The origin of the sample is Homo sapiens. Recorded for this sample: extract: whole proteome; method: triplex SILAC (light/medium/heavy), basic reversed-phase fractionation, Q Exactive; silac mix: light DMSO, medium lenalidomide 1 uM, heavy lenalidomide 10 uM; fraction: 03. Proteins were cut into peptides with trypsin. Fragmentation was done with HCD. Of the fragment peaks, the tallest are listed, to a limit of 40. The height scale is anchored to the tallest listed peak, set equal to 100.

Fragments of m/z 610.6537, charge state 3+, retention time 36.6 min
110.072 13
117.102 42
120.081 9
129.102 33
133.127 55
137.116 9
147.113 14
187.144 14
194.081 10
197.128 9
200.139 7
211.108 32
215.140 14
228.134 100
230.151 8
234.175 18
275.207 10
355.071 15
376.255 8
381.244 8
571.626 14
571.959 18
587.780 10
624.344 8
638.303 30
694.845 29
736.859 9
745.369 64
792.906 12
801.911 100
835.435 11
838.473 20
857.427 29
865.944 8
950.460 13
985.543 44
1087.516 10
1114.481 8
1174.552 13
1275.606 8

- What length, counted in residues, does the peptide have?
  Its length is 16 residues.

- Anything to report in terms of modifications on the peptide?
  Yes, this peptide has carbamidomethylation on C10.

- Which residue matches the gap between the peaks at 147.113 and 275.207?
  Peak-to-peak difference 128.094; matches lysine (K), residue mass 128.095.

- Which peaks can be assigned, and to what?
  147.113 (y1+); 275.207 (y2+); 376.255 (y3+); 835.435 (y7+); 950.460 (y8+); 1087.516 (y9+); 1174.552 (y10+); 587.780 (y10++); 1275.606 (y11+); 638.303 (y11++); 694.845 (y12++); 745.369 (y13++); 801.911 (y14++); 865.944 (y15++); 228.134 (b2+); 129.102 (y1-H2O+); 736.859 (y13-NH3++); 792.906 (y14-H2O++); 857.427 (y15-NH3++); 211.108 (b2-NH3+); 200.139 (a2+); 187.144 (int IT-CO); 197.128 (int IT-H2O); 215.140 (int IT); 230.151 (int TK); 110.072 (immonium H)

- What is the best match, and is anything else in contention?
  1) VQITLTSHDC[Carbamidomethyl]GELTKK (99%)

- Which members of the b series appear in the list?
  b2.

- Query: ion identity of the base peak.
  The ion b2+ gives the peak at m/z 228.134; it corresponds to the first 2 residues (VQ), charge 1+.

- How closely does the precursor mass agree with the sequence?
  The m/z should be 610.6524 in theory, so the error is +2.2 ppm.

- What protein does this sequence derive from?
  Pterin-4-alpha-carbinolamine dehydratase 2 (PCBD2, Q9H0N5), residues 100 to 115.